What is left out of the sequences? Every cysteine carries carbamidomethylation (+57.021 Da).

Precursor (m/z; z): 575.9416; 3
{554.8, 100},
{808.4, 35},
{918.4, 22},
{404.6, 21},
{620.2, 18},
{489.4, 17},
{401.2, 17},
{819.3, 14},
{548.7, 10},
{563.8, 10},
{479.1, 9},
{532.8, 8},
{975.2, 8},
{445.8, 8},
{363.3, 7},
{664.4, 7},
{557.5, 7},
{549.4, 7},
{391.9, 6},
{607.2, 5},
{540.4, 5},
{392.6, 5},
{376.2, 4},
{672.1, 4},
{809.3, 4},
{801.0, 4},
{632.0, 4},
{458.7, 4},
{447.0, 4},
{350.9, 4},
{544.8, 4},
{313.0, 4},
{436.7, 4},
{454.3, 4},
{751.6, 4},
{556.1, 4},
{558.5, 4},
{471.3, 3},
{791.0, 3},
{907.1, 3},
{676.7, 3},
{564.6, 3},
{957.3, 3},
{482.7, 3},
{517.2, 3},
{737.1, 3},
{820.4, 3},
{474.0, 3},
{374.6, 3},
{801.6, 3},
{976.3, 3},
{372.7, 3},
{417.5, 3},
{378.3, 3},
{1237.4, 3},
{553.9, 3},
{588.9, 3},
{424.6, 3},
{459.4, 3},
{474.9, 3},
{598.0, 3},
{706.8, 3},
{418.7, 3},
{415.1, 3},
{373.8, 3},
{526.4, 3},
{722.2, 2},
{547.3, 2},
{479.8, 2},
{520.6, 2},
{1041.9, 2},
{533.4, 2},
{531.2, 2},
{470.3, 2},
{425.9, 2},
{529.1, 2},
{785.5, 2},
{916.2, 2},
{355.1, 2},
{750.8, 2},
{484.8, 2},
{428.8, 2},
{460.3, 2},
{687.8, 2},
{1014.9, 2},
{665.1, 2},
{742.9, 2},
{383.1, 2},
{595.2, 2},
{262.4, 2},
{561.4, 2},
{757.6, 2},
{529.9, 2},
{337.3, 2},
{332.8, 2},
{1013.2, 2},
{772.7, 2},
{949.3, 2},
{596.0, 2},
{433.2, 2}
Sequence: ELRDM[Oxidation]TGVGMMDAKR (99%)
Modifications: oxidation on M5
Chemical formula: C68H120N22O24S3
Mass error: +1.3 ppm
Share of listed intensity explained: 31%
Protein match: Elongation factor Ts (tsf, A0A2T5IK99)
Location: 11-25
Annotated peaks: y4 489.4, y5 620.2, y7 808.4, y7++ 404.6, y8++ 454.3, y9++ 482.7, b7 819.3, b8 918.4, b12++ 676.7, y4-H2O 471.3, b7-H2O++ 401.2, b9-H2O++ 479.1, y7 iso1 809.3, b7 iso1 820.4

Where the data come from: The biological material was derived from Trichococcus patagoniensis. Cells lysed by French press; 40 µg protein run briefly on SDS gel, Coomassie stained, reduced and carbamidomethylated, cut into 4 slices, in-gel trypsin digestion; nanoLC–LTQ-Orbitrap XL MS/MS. Recorded for this sample: strain: DSM 18806T; material: cells; treatment: growth at 30 °C; extract: French press lysate, in-gel tryptic digest; fraction: gel slice c. Proteolysis: trypsin. Fragmentation | CID. Fragment tolerance: 0.5 m/z.